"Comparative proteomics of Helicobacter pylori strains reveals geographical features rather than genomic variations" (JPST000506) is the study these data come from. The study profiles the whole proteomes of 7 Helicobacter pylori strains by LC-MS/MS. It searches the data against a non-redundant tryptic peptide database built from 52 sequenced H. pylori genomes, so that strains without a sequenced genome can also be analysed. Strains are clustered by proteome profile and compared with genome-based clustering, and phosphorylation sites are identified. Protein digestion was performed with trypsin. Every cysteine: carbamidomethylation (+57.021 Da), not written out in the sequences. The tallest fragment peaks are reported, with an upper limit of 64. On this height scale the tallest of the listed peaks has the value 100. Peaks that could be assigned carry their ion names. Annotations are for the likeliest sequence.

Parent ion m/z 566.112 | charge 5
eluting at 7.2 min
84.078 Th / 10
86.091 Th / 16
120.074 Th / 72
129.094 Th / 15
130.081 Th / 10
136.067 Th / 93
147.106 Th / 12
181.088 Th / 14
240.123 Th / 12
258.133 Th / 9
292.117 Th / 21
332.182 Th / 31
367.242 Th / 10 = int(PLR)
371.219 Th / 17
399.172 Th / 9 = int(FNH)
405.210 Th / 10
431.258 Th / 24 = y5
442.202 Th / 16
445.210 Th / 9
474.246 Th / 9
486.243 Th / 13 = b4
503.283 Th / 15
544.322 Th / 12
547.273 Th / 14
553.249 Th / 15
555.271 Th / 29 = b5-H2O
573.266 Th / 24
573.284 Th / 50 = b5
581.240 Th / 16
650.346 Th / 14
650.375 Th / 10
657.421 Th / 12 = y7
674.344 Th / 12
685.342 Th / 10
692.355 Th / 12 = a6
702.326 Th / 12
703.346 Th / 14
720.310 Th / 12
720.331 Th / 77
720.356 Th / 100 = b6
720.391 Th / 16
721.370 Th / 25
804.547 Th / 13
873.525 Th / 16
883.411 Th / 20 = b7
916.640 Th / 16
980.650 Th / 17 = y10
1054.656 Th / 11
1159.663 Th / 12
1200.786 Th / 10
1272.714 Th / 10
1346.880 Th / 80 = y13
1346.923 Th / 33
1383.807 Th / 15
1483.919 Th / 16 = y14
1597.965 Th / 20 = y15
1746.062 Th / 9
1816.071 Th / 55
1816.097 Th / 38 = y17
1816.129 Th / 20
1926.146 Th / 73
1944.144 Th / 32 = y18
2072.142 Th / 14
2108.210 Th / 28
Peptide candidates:
* KEIDSFYQAFNHPLRPLLLIVGGAK - highly likely, 90%
Theoretical neutral mass: 2825.5592 Da | Matched intensity: 32% | Bond coverage: 11 of 24 | Source protein: Phosphoglycerate kinase (pgk, P56154) | Position in protein: 181-205 | Residues the ladder does not order: K1-D4, A9-F10, P13-R15, P16-L18, V21-K25